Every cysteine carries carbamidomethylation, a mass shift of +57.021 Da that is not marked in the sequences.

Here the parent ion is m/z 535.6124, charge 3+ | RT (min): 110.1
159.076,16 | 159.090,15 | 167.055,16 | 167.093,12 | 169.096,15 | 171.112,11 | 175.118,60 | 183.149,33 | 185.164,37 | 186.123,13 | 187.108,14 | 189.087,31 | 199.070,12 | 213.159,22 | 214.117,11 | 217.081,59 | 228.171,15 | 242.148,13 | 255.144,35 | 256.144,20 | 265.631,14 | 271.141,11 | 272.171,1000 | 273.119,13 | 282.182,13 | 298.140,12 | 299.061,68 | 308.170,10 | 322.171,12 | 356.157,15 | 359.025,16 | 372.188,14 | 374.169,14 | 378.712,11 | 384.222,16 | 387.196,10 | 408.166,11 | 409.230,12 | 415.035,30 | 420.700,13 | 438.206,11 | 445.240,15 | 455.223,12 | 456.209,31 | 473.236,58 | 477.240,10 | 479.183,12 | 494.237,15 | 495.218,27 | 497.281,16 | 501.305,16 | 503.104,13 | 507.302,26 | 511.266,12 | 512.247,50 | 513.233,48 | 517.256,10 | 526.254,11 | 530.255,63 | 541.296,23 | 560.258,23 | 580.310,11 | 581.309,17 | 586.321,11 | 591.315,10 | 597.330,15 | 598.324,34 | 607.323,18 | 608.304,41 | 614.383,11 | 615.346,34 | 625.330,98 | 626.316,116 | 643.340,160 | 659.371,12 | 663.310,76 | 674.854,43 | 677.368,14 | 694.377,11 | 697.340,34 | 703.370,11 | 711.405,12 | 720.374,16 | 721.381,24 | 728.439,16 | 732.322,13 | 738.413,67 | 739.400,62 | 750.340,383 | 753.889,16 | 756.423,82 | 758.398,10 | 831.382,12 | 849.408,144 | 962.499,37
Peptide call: TGTNVGIIVSEFDPR [high, 99%]
Modifications: none
Formula: C70H113N19O24
Mass error: -3.2 ppm
Matched intensity: 75%
Bonds covered: 11 of 14
Stretches of unproven order: T1-G2, T3-N4, E11-F12
Ions assigned: y1 at 175.118, y2 at 272.171, y3 at 387.196, y5 at 663.310, y6 at 750.340, y7 at 849.408, y8 at 962.499, b2 at 159.076, b4 at 374.169, b5 at 473.236, b6 at 530.255, b7 at 643.340, b8 at 756.423, y2-NH3 at 255.144, y6-H2O at 732.322, b4-H2O at 356.157, b5-H2O at 455.223, b5-NH3 at 456.209, b6-H2O at 512.247, b6-NH3 at 513.233, b7-H2O at 625.330, b7-NH3 at 626.316, b8-H2O at 738.413, b8-NH3 at 739.400, a5 at 445.240, a7 at 615.346, VS-H2O internal at 169.096, GI internal at 171.112, IV-CO internal at 185.164, NV-CO internal at 186.123, VS internal at 187.108, SE-CO internal at 189.087, SE-H2O internal at 199.070, IV internal at 213.159, NV internal at 214.117, SE internal at 217.081, NVG internal at 271.141, GTN internal at 273.119, GTNV internal at 372.188, NVGI internal at 384.222

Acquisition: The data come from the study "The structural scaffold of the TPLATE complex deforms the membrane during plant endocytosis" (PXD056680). The sample was prepared from Arabidopsis thaliana. The proteins underwent trypsin digestion.